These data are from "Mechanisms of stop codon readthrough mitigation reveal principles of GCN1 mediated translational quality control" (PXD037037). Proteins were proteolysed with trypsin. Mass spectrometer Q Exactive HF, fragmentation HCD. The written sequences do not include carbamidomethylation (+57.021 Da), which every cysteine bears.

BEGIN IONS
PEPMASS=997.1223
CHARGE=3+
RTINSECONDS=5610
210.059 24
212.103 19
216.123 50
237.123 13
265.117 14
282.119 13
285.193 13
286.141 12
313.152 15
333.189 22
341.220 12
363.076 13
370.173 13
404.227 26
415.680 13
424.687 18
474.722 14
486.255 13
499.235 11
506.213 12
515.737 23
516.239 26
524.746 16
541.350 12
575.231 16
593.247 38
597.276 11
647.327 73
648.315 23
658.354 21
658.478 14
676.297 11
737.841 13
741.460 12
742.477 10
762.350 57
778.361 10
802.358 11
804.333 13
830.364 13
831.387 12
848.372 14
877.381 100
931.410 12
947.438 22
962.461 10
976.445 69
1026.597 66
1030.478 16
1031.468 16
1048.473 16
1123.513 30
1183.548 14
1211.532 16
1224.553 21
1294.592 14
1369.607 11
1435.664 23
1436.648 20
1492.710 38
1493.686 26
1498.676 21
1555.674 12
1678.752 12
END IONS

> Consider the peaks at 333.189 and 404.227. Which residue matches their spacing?
The gap equals 71.038 and corresponds to alanine (A), which has a residue mass of 71.037.

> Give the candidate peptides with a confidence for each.
  GHSSHSPSAVTYTGQGPNTFVN[Deamidated]DGWASAR, probability 0.99

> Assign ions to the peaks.
877.381 [y(8)]; 647.327 [y(6)]; 976.445 [y(9)]; 762.350 [y(7)]; 1492.710 [y(14)]; 593.247 [b(6)]; 1123.513 [y(10)]; 404.227 [y(4)]; 516.239 [b(11)-H2O++ isotope]; 515.737 [b(11)-H2O++]; 1435.664 [y(13)]; 947.438 [b(10)]; 333.189 [y(3)]; 1224.553 [y(11)]; 212.103 [internal PN]; 424.687 [b(9)++]; 1211.532 [b(12)]; 1030.478 [b(11)-H2O]; 575.231 [b(6)-H2O]; 524.746 [b(11)++]; 1048.473 [b(11)]; 313.152 [internal PNT]; 1294.592 [b(13)-H2O]; 1183.548 [a(12)]; 265.117 [internal TY]; 848.372 [b(9)]; 415.680 [b(9)-H2O++]; 737.841 [y(14)-H2O++]; 370.173 [internal GPNT]; 282.119 [b(3)]; 237.123 [internal TY-CO]; 830.364 [b(9)-H2O]; 506.213 [b(5)]; 676.297 [b(14)-H2O++]; 1369.607 [b(14)]; 597.276 [b(12)-H2O++]; 802.358 [y(15)-NH3++]

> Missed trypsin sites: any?
None present.

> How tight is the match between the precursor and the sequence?
Since the calculated m/z is 997.1202, the error works out to +2.1 ppm.

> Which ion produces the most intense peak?
m/z: 877.381 | Ion: y(8) | Description: the last 8 residues (NDGWASAR), charge 1+